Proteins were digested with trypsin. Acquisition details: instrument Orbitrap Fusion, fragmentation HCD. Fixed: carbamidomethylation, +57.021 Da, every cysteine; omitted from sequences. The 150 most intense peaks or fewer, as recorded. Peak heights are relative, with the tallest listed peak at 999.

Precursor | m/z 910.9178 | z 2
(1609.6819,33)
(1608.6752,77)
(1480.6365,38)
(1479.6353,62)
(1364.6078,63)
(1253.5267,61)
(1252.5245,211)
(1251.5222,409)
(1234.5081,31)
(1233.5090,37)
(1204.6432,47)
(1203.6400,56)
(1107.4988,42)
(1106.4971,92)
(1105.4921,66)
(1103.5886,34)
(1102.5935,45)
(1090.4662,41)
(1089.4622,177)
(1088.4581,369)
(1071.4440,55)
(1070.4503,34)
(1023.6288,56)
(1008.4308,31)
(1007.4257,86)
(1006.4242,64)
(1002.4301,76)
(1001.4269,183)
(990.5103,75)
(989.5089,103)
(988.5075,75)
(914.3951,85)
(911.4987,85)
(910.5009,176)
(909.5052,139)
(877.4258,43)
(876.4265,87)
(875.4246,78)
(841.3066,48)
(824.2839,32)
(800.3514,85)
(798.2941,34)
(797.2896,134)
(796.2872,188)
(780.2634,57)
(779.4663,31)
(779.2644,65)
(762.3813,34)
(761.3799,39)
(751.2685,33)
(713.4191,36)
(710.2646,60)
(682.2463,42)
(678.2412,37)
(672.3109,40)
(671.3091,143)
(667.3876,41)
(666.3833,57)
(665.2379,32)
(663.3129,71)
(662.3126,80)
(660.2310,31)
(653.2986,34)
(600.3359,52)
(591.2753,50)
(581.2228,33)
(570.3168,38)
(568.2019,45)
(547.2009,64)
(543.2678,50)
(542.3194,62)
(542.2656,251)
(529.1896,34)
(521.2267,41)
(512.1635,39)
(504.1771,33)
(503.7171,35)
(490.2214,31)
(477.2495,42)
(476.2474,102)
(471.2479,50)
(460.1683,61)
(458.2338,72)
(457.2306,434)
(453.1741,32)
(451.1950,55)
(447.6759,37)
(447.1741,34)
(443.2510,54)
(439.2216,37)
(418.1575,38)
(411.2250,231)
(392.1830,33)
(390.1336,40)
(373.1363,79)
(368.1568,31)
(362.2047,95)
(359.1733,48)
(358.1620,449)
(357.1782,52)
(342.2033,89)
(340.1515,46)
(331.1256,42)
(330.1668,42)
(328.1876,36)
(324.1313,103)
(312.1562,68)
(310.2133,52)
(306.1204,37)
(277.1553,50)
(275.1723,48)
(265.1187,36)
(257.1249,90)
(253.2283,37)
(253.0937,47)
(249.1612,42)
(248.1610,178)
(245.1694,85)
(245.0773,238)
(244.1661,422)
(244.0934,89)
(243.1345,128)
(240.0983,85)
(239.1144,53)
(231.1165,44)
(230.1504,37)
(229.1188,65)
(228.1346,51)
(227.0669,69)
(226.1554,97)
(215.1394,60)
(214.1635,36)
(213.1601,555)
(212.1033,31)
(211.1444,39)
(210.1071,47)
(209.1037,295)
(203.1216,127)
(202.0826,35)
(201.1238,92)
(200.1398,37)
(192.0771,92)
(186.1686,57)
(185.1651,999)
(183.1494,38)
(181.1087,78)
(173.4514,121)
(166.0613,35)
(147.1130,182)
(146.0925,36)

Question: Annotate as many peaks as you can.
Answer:
m/z 147.1130: y1
m/z 248.1610: y2
m/z 411.2250: y3
m/z 542.2656: y4
m/z 671.3091: y5
m/z 800.3514: y6
m/z 914.3951: y7
m/z 1001.4269: y8
m/z 1088.4581: y9
m/z 1251.5222: y10
m/z 1364.6078: y11
m/z 1479.6353: y12
m/z 1608.6752: y13
m/z 213.1601: b2
m/z 342.2033: b3
m/z 457.2306: b4
m/z 570.3168: b5
m/z 230.1504: y2-H2O
m/z 653.2986: y5-H2O
m/z 1070.4503: y9-H2O
m/z 1233.5090: y10-H2O
m/z 439.2216: b4-H2O
m/z 185.1651: a2
m/z 542.3194: a5
m/z 201.1238: internal DI-CO
m/z 202.0826: internal SN
m/z 215.1394: internal IE-CO
m/z 227.0669: internal ED-H2O
m/z 229.1188: internal DI
m/z 243.1345: internal IE
m/z 244.0934: internal NE
m/z 245.0773: internal ED
m/z 249.1612: internal IY-CO
m/z 265.1187: internal YT
m/z 277.1553: internal IY
m/z 331.1256: internal SNE
m/z 340.1515: internal IED-H2O
m/z 358.1620: internal IED
m/z 373.1363: internal NEE
m/z 390.1336: internal EEM
m/z 392.1830: internal DIY
m/z 418.1575: internal SSNE
m/z 460.1683: internal SNEE
m/z 471.2479: internal IEDI
m/z 504.1771: internal NEEM
m/z 521.2267: internal EDIY
m/z 186.1686: a2+i
m/z 214.1635: b2+i
m/z 458.2338: b4+i
m/z 543.2678: y4+i
m/z 672.3109: y5+i
m/z 1002.4301: y8+i
m/z 1089.4622: y9+i
m/z 1090.4662: y9+2i
m/z 1234.5081: y10-H2O+i
m/z 1252.5245: y10+i
m/z 1253.5267: y10+2i
m/z 1480.6365: y12+i
m/z 1609.6819: y13+i

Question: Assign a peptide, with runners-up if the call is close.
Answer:
1. VIEDIYSSNEEMYTK (confidence 99%)

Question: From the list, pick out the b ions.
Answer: b2, b3, b4 and b5.

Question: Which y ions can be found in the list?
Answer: y1, y2, y3, y4, y5, y6, y7, y8, y9, y10, y11, y12 and y13.

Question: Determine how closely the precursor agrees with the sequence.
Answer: The expected m/z is 910.9166, making the error +1.3 ppm.